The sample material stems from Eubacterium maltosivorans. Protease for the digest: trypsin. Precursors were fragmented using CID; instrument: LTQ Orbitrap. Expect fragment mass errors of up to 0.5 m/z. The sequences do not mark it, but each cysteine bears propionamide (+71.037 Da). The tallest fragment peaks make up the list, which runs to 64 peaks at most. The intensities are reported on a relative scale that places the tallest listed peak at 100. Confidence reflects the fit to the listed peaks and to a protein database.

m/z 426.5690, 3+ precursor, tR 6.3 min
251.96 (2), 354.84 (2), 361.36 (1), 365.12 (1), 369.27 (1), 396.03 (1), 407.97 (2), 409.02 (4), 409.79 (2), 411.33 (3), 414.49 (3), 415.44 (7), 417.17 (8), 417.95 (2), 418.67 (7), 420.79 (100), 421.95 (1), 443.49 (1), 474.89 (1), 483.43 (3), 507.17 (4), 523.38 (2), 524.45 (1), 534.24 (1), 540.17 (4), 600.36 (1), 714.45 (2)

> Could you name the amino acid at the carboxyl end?
Arginine [R].

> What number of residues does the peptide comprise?
Residue count: 11.

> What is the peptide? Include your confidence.
QALEKGKNYAR, probability 99%

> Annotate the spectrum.
420.79 [precursor-H2O+++], 418.67 [y7++], 540.17 [y9++], 483.43 [y8++]

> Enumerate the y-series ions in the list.
y7, y8 and y9.

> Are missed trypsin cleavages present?
Cleavage was missed after K5 and K7, for a total of 2.

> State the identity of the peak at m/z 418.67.
The signal at m/z 418.67 corresponds to y7++, namely the last 7 residues (KGKNYAR), charge 2+.